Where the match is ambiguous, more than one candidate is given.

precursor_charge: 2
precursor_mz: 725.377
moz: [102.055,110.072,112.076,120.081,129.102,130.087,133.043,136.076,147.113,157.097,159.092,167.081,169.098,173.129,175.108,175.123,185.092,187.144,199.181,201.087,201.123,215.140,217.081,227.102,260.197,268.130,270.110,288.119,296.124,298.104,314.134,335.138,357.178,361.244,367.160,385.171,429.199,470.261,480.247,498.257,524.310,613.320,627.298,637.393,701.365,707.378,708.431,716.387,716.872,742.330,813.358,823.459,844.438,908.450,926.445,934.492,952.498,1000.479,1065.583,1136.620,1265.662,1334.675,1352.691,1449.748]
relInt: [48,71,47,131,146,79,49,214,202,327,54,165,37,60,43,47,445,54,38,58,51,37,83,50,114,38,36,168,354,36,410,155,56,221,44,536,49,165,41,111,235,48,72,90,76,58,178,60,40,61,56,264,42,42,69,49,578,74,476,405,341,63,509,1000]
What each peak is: y1 +K (147.11); y2 +L (260.20); y3 +T (361.24); y4 +Y (524.31); y5 +L (637.39); y6 +A (708.43); y7 +D (823.46); y8 +E (952.50); y9 +L (1065.58); y10 +A (1136.62); y11 +E (1265.66); y12 +S (1352.69); b2 +PS (185.09); b3 +E (314.13); b4 +A (385.17); b5 +L (498.26); b6 +E (627.30); b7 +D (742.33); b8 +A (813.36); b9 +L (926.45); y1-18 (129.10); y1-17 (130.09); y8-18 (934.49); y12-18 (1334.68); b2-18 (167.08); b3-18 (296.12); b4-18 (367.16); b5-18 (480.25); a2 (157.10); a4 (357.18); a5 (470.26); precursor (1449.75); int(TL-28) (187.14); int(EA) (201.09); int(TL) (215.14); int(SE) (217.08); int(SEA-18) (270.11); int(SEA) (288.12); int(ALED) (429.20); imm E (102.06); imm Y (136.08)
Candidate: PSEALEDALYTLK
Confidence: 0.99
Other candidates: none in contention
Mods: none; Formula: C65H104N14O23; Calculated mass: 1448.7399 Da; Explained intensity: 86%; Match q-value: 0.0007; Measured neutral mass: 1448.739 Da

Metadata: The sample is from Arabidopsis thaliana. Sample conditions: strain: Col-0; material: root; treatment: biotin 150 µM, 1 h; extract: streptavidin pull-down of biotinylated proteins. Digestion enzyme: trypsin. Measurements were performed with Q Exactive HF as the instrument. Processing: isotope clusters collapsed and converted to charge 1; other peaks left as measured.